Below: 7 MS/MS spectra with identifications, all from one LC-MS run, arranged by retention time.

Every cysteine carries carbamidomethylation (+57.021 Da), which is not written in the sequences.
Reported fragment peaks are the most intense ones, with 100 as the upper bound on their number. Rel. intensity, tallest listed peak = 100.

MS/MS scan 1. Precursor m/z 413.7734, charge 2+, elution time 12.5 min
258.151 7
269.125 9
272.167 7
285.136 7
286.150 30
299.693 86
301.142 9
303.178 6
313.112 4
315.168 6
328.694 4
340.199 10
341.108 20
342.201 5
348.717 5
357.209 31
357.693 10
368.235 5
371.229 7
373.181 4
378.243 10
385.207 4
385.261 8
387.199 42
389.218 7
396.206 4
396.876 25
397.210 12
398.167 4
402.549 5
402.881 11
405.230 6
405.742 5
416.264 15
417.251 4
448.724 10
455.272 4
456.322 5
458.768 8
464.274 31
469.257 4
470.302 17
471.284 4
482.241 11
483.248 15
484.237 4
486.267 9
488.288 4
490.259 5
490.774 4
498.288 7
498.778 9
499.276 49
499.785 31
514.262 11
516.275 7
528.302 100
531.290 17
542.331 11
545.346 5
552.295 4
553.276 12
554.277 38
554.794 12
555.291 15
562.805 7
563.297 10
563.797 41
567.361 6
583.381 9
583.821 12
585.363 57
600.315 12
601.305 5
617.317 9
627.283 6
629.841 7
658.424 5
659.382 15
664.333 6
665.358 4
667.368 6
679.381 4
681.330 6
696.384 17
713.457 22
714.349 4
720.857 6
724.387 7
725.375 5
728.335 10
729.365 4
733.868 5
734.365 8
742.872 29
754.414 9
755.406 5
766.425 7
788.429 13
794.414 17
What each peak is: y6-NH3++ = 348.717; b3 = 371.229; y4 = 456.322; b4 = 470.302; y5-H2O = 567.361; b5 = 583.381; y5 = 585.363; y6 = 713.457
Peptide: LKEVIPK (confidence 0.90)
Monoisotopic mass: 825.5324 Da | Precursor error: -0.2 ppm | Source protein: Elongation factor 4 (lepA, Q1D6M1) | Species: Myxococcus xanthus | Stretches of unproven order: P6-K7

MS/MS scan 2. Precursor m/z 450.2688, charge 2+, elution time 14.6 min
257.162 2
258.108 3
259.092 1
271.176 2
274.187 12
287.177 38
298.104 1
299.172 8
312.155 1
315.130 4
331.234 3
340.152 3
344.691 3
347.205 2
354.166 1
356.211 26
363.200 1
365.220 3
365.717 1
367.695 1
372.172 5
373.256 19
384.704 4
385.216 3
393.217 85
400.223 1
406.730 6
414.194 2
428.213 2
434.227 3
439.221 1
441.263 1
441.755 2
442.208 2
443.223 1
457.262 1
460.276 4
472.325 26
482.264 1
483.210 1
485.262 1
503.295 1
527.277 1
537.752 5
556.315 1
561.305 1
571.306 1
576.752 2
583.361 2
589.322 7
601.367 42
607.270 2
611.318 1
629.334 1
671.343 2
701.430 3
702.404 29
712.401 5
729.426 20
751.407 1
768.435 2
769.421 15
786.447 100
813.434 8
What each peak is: y2-NH3 = 257.162; int QE = 258.108; a3 = 271.176; y2 = 274.187; b3 = 299.172; int GQE = 315.130; y6-H2O++ = 356.211; y6++ = 365.220; y3 = 373.256; y7-NH3++ = 385.216; b4 = 428.213; parent-H2O++ = 441.263; parent-NH3++ = 441.755; y4 = 472.325; y5-H2O = 583.361; y5 = 601.367; y6-NH3 = 712.401; y6 = 729.426; y7-H2O = 768.435; y7-NH3 = 769.421; y7 = 786.447
Peptide: IGQEVVVR (confidence 0.99)
Monoisotopic mass: 898.5236 Da | Precursor error: -0.6 ppm | Source protein: Rhs element Vgr family protein (MXAN_5573, Q1D0W1) | Species: Myxococcus xanthus | Stretches of unproven order: V7-R8
Probable second peptide in the scan: AQLEEIAK (2+, m/z 451.25): y3 = 331.234; y4 = 460.276; y5 = 589.322; y6 = 702.404

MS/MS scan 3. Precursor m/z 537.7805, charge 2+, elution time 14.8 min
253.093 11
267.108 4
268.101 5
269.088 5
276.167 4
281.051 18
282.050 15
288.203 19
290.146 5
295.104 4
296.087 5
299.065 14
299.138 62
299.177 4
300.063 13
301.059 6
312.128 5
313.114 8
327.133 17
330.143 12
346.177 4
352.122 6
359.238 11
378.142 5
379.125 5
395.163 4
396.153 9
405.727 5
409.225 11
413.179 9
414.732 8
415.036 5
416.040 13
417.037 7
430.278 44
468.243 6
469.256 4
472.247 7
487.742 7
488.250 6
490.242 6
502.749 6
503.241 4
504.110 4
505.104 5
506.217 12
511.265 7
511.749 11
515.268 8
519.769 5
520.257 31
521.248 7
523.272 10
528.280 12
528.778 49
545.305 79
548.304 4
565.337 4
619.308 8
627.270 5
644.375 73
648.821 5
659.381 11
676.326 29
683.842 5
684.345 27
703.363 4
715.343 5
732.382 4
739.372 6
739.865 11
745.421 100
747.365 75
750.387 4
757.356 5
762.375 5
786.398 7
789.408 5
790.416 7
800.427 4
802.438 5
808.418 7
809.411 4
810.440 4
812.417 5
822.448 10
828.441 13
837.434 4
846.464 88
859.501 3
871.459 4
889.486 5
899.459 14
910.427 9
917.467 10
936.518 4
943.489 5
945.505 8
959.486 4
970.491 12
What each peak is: b3-H2O = 312.128; b3-NH3 = 313.114; b3 = 330.143; y3 = 359.238; b4-H2O = 413.179; y8-H2O++ = 414.732; y4 = 430.278; y9-NH3++ = 472.247; y5-NH3 = 528.280; parent-H2O++ = 528.778; y5 = 545.305; b6-H2O = 627.270; y6 = 644.375; y7 = 745.421; y8 = 846.464; y9-NH3 = 943.489
Peptide: NNTTVDALAR (confidence 0.99)
Monoisotopic mass: 1073.5465 Da | Precursor error: -0.1 ppm | Source protein: LysM domain protein (MXAN_0563, Q1DEU1) | Species: Myxococcus xanthus | Stretches of unproven order: L8-R10
Probable second peptide in the scan: YYAGLSEDR (2+, m/z 537.25): y2 = 290.146; b2 = 327.133; y5 = 619.308; y6 = 676.326; y7 = 747.365; y8 = 910.427

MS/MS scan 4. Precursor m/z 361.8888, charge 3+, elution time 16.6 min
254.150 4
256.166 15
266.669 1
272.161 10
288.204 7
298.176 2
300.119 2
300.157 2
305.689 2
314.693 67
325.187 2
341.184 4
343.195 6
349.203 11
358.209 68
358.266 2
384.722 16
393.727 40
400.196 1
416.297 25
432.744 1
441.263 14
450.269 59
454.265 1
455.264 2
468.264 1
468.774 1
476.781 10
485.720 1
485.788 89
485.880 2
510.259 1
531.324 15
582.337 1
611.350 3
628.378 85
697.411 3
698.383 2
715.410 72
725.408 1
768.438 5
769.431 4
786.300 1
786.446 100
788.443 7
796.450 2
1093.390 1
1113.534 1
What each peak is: int LAS-H2O = 254.150; int ALA = 256.166; int LAS = 272.161; y2 = 288.204; int SPD = 300.119; y5-H2O++ = 305.689; y5++ = 314.693; int PDK = 341.184; int ALAS = 343.195; y6-H2O++ = 349.203; y6++ = 358.209; y7-H2O++ = 384.722; y7++ = 393.727; y3 = 416.297; y8-H2O++ = 441.263; y8++ = 450.269; int PDKI = 454.265; y9-H2O++ = 476.781; y9++ = 485.788; y4 = 531.324; y5-NH3 = 611.350; y5 = 628.378; y6-NH3 = 698.383; y6 = 715.410; y7-H2O = 768.438; y7 = 786.446; b8 = 796.450
Peptide: IALASPDKIR (confidence 0.99)
Monoisotopic mass: 1082.6448 Da | Precursor error: -0.2 ppm | Source protein: DNA-directed RNA polymerase subunit beta' (rpoC, Q1D7U2) | Species: Myxococcus xanthus | Stretches of unproven order: I9-R10

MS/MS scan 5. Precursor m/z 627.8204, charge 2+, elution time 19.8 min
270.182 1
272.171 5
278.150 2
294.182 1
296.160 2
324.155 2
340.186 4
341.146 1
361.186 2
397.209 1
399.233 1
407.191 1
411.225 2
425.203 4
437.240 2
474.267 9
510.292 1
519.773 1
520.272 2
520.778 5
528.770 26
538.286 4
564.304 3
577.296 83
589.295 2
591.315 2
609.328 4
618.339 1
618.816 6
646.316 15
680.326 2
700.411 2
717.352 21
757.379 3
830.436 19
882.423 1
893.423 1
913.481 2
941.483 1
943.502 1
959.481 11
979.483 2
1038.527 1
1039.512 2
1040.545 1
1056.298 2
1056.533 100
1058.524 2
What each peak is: b3-H2O = 278.150; b3 = 296.160; int PPE = 324.155; int PEL = 340.186; y3 = 361.186; a4 = 397.209; b4-H2O = 407.191; int PELA = 411.225; b4 = 425.203; int PPEL = 437.240; y4 = 474.267; a5 = 510.292; b5-H2O = 520.272; y10++ = 528.770; b5 = 538.286; y11++ = 577.296; y5 = 589.295; b6-H2O = 591.315; b6 = 609.328; parent-H2O++ = 618.816; y6 = 646.316; y7 = 717.352; y8 = 830.436; y9 = 959.481; y10-H2O = 1038.527; y10-NH3 = 1039.512; y10 = 1056.533
Peptide: TPPELAGDIADR (confidence 0.99)
Monoisotopic mass: 1253.6252 Da | Precursor error: +0.8 ppm | Source protein: Cell shape-determining protein MreB (mreB, A0A7Y4M679) | Species: Myxococcus xanthus | Stretches of unproven order: A10-R12

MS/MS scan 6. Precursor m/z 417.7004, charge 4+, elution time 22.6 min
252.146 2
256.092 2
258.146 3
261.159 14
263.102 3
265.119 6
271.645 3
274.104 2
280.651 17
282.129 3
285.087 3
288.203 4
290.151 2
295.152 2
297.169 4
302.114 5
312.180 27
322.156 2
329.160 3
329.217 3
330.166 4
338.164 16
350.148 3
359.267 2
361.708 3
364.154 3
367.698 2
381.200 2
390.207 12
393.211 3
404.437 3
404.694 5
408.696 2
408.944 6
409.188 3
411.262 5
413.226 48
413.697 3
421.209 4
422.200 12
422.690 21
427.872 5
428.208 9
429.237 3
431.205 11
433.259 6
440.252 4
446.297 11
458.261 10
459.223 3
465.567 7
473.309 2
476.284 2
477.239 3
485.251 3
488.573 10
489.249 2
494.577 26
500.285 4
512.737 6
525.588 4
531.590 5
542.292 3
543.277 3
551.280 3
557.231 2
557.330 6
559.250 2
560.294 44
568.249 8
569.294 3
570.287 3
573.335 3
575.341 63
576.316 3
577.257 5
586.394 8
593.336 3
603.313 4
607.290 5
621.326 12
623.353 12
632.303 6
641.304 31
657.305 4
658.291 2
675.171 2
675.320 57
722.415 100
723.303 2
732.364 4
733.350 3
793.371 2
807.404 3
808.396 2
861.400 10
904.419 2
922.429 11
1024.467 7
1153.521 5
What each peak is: b3-H2O = 256.092; b5++ = 258.146; int DF = 263.102; y4-H2O++ = 271.645; b3 = 274.104; y4++ = 280.651; y2-NH3 = 295.152; int WD = 302.114; y2 = 312.180; int YW-CO = 322.156; y5-H2O++ = 329.160; int SLK = 329.217; int ESL = 330.166; y5++ = 338.164; int YW = 350.148; y3 = 413.226; int KEY = 421.209; y6-H2O++ = 422.200; y6-NH3++ = 422.690; y9+++ = 427.872; y6++ = 431.205; int ESLK = 458.261; y10+++ = 465.567; y11+++ = 494.577; y7++ = 512.737; y4 = 560.294; y8-H2O++ = 568.249; y8++ = 577.257; int KEYW = 607.290; y9-H2O++ = 632.303; y9++ = 641.304; y5-H2O = 657.305; y5-NH3 = 658.291; y5 = 675.320; y11-H2O++ = 732.364; y6 = 861.400; y7 = 1024.467
Peptide: GESLKEYWDFTHR (confidence 0.99)
Monoisotopic mass: 1666.7740 Da | Precursor error: -0.9 ppm | Source protein: Adenosylhomocysteinase (ahcY, Q1CY84) | Species: Myxococcus xanthus | Stretches of unproven order: G1-E2, H12-R13

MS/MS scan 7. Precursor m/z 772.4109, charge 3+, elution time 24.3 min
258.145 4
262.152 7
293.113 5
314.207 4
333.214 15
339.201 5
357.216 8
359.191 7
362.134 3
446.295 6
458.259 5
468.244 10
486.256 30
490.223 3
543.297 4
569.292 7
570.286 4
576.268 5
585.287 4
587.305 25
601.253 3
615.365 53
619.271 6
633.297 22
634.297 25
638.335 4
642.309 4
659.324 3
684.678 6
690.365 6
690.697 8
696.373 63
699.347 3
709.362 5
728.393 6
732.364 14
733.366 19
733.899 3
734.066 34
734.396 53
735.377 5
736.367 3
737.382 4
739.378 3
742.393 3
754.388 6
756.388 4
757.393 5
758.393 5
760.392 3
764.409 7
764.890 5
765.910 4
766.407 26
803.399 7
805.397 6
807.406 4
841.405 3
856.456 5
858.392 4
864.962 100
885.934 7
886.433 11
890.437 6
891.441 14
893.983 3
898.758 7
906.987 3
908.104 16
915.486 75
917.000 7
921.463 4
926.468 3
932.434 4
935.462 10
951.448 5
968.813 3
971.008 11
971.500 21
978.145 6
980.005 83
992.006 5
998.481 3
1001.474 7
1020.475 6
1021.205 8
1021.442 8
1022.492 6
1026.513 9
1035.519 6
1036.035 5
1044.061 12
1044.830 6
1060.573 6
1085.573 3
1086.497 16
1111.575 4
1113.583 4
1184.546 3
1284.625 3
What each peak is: int KE = 258.145; y3 = 333.214; b3-H2O = 339.201; b3 = 357.216; int KET = 359.191; y4 = 446.295; a4 = 458.259; b4-H2O = 468.244; b4 = 486.256; b5-H2O = 569.292; b5 = 587.305; y12++ = 615.365; y20+++ = 696.373; y14-H2O++ = 728.393; y21+++ = 734.066; y21+++ iso1 = 734.396; y15-NH3++ = 757.393; y15++ = 765.910; parent-H2O+++ = 766.407; b16-H2O++ = 841.405; y17-NH3++ = 856.456; y17++ = 864.962; b17++ = 885.934; b17++ iso1 = 886.433; y18++ = 915.486; b18-H2O++ = 926.468; b18++ = 935.462; y19-H2O++ = 971.008; y19-NH3++ = 971.500; y19++ = 980.005; b19++ = 992.006; b20-H2O++ = 1026.513; b20++ = 1035.519; y20++ = 1044.061; b10 = 1086.497
Peptide: DLKETPTGEDAREGLSAVISVK (confidence 0.90)
Monoisotopic mass: 2314.2016 Da | Precursor error: +4.0 ppm | Source protein: DNA gyrase subunit B (gyrB, O33367) | Species: Myxococcus xanthus | Stretches of unproven order: P6-T7, G8-D10, A11-A17, V21-K22

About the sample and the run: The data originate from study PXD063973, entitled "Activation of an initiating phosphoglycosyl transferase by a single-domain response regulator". Species: Myxococcus xanthus DK 1622. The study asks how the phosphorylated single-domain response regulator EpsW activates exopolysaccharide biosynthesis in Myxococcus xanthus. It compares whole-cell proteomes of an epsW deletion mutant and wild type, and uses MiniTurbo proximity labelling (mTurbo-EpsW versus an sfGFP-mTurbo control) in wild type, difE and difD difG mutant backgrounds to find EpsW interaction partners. Sample details: strain: DK1622 background; material: cells. The sample was digested using trypsin. For these measurements the instrument was Orbitrap Exploris 480 and fragmentation was done by HCD.